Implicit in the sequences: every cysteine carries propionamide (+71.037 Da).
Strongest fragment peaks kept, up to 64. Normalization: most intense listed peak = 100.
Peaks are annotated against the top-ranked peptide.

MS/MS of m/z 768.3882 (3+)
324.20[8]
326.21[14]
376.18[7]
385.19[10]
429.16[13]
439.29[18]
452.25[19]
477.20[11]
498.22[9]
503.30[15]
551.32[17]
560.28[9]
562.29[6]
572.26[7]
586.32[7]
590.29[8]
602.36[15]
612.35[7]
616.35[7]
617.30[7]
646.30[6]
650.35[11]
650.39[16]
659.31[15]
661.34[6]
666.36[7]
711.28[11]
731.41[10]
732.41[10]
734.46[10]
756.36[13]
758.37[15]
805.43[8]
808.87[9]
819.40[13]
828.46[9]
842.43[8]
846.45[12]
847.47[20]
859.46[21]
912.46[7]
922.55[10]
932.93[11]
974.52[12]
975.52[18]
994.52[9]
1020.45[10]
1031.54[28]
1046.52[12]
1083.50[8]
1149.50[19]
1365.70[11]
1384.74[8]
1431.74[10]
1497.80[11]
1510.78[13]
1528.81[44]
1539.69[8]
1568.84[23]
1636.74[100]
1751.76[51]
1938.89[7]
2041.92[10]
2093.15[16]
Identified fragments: 503.30: y4, 602.36: y5, 731.41: y6, 859.46: y7, 324.20: b3, 452.25: b4, 551.32: b5, 650.39: b6, 842.43: y7-17
Best hit: (-17.03)-QVIQVVLNGMESYQEVTVQR
ID confidence: probable
Modifications: cyclisation to pyroglutamate on the N-terminus
Formula: C100H163N27O33S
Calculated mass: 2302.1627 Da
Cleavages seen: 8 of 19
Source protein: Protein zer-1 homolog (ZER1, Q7Z7L7)
Neutral mass: 2302.143 Da
Residues whose order the peaks leave open: Q1-I3, L7-Y13, T17-R20

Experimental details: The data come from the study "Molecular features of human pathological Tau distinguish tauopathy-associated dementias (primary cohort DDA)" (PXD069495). This one is from Homo sapiens. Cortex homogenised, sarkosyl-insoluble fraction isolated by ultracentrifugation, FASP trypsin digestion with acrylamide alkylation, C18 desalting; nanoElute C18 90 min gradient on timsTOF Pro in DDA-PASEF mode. Sample conditions: material: cerebral cortex; clinical group: chronic traumatic encephalopathy; extract: sarkosyl-insoluble fraction. The digestion used trypsin. Tandem mass spectra were obtained on timsTOF Pro.